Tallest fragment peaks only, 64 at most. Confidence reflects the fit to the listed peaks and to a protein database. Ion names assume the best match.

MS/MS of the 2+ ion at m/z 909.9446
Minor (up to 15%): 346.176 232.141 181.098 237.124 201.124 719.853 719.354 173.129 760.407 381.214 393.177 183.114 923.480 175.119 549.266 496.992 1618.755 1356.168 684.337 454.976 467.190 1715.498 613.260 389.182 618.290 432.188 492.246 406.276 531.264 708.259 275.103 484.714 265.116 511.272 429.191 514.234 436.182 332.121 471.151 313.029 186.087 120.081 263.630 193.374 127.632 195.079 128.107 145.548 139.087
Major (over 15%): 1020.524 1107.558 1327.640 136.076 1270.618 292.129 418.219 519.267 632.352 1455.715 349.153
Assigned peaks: 175.119 [y1 +R]; 232.141 [y2 +G]; 418.219 [y3 +W]; 519.267 [y4 +T]; 632.352 [y5 +L]; 760.407 [y6 +Q]; 923.480 [y7 +Y]; 1020.524 [y8 +P]; 1107.558 [y9 +S]; 1270.618 [y10 +Y]; 1327.640 [y11 +G]; 1455.715 [y12 +Q]; 1618.755 [y13 +Y]; 201.124 [b2 +VT]; 492.246 [b4 +YQ]; 549.266 [b5 +G]; 719.354 [y12-H2O++]; 183.114 [b2-H2O]; 346.176 [b3-H2O]; 173.129 [a2]; 186.087 [int QG]; 237.124 [int TY-CO]; 265.116 [int TY]; 292.129 [int YQ]; 349.153 [int YQG]; 389.182 [int PYQ]; 393.177 [int TYQ]; 436.182 [int QGYS]; 136.076 [immonium Y]; 719.853 [y12-H2O++ isotope]
Likeliest peptide: VTYQGYSPYQLTWGR [confident]
Mods: none | Chemical formula: C85H119N21O24 | Calculated mass: 1817.8737 Da | Matched intensity: 87% | Backbone bonds with an ion: 13 of 14 | From protein: NF-kappa-B inhibitor alpha (NFKBIA, P25963) | Position in protein: 246-260 | Organism: Homo sapiens | Order taken from the database: V1-T2

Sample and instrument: The sample analysed here came from Homo sapiens. Digestion enzyme: trypsin. These are HCD spectra.